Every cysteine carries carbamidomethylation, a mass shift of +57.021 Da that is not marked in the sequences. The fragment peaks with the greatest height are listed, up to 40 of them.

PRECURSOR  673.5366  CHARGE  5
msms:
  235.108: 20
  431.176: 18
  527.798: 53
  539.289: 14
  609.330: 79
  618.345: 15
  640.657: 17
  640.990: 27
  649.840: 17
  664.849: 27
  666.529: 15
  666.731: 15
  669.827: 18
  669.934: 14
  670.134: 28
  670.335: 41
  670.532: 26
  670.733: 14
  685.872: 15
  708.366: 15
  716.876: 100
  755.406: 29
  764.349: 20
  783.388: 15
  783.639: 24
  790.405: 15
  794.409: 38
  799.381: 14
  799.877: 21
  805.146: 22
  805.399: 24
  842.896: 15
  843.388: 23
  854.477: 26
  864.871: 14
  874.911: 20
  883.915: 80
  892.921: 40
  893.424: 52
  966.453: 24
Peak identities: 716.88 = y13^2, 883.92 = b16-18^2, 609.33 = y11^2, 527.80 = y10^2, 893.42 = b16^2 M+1, 670.34 = precursor-17^5 M+1, 892.92 = b16^2, 755.41 = y7, 670.13 = precursor-17^5, 664.85 = y12-17^2, 670.53 = precursor-17^5 M+2, 854.48 = y8, 966.45 = b17^2, 235.11 = b2, 790.41 = y14^2, 708.37 = y13-17^2, 618.35 = y6, 669.93 = precursor-18^5, 670.73 = precursor-17^5 M+3
Potential peptides:
* FSVN[Deamidated]GKPIYHFM[Oxidation]GTSTFSQYTVVHDVSVAK (confidence 0.70)
Precursor neutral mass: 3362.647 Da

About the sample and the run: Source organism: Arabidopsis thaliana. Conditions of this sample: strain: Col-0; genotype: wild type; material: shoot; treatment: abscisic acid (ABA); dose: 50 µM; time: 90 min; extract: phosphopeptide enrichment (HAMMOC). Cleavage enzyme: trypsin. Mass spectrometer Q Exactive, fragmentation HCD.